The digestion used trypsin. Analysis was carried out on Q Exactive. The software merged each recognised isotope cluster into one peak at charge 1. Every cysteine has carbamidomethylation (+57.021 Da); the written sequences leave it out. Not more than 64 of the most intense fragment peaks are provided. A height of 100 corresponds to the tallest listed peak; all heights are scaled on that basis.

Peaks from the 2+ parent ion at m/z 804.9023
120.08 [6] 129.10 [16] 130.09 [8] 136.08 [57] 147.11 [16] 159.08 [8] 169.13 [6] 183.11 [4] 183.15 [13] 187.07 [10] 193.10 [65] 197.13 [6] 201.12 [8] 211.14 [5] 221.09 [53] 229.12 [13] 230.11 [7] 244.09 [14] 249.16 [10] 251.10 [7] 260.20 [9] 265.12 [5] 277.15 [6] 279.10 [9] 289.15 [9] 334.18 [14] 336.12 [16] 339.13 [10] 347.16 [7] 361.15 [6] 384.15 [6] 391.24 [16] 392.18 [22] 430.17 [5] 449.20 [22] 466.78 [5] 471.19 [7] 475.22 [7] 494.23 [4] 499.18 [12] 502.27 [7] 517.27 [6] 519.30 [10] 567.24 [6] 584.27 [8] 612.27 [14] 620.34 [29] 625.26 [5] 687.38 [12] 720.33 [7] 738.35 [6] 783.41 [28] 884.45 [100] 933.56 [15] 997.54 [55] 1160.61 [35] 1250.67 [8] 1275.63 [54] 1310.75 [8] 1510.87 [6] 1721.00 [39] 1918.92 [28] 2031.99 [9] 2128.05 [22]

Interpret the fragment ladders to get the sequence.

The precursor appears at m/z 804.9023 with charge 2+; its neutral mass is 1607.790 Da.

Reading the y ions from the C-terminus, with water plus a proton (19.018) as the start:
y1 147.11: +128.09 = K
y2 260.20: +113.09 = L/I
y3 391.24: +131.04 = M
y4 519.30: +128.06 = Q
y5 620.34: +101.04 = T
y6 783.41: +163.07 = Y
y7 884.45: +101.04 = T
y8 997.54: +113.09 = L/I
y9 1160.61: +163.07 = Y
y10 1275.63: +115.02 = D
Going from the last y ion to the whole peptide (MH+): 333.17 = maybe F + W; order not shown

Starting from a proton (1.007), the b series reads from the N-terminus:
b2 221.09: +220.08 = maybe G + Y; order not shown
b3 334.18: +113.09 = L/I
b4 449.20: +115.02 = D
b5 612.27: +163.07 = Y

Reading, N- to C-terminus: <220.08>LDYLTYTQMLK (unresolved stretches are given as masses). Leu and Ile weigh the same, so both are written L.

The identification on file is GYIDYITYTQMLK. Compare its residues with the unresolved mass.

The gap of 220.08 is GY, calculated 220.085.
The peptide's calculated mass is 1607.791 Da.

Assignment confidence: very high, 99%
Fragment assignments: 129.10 -> y1-H2O+; 130.09 -> y1-NH3+; 136.08 -> imm. Y; 147.11 -> y1+; 193.10 -> a2+; 201.12 -> int(ID-CO); 221.09 -> b2+; 229.12 -> int(ID); 230.11 -> int(TQ); 249.16 -> int(YI-CO); 251.10 -> int(DY-CO); 260.20 -> y2+; 265.12 -> int(TY); 277.15 -> int(YI); 279.10 -> int(DY); 334.18 -> b3+; 361.15 -> int(TQM); 391.24 -> y3+; 392.18 -> int(YID); 449.20 -> b4+; 494.23 -> int(TYTQ); 502.27 -> y4-NH3+; 519.30 -> y4+; 584.27 -> a5+; 612.27 -> b5+; 620.34 -> y5+; 783.41 -> y6+; 884.45 -> y7+; 997.54 -> y8+; 1160.61 -> y9+; 1275.63 -> y10+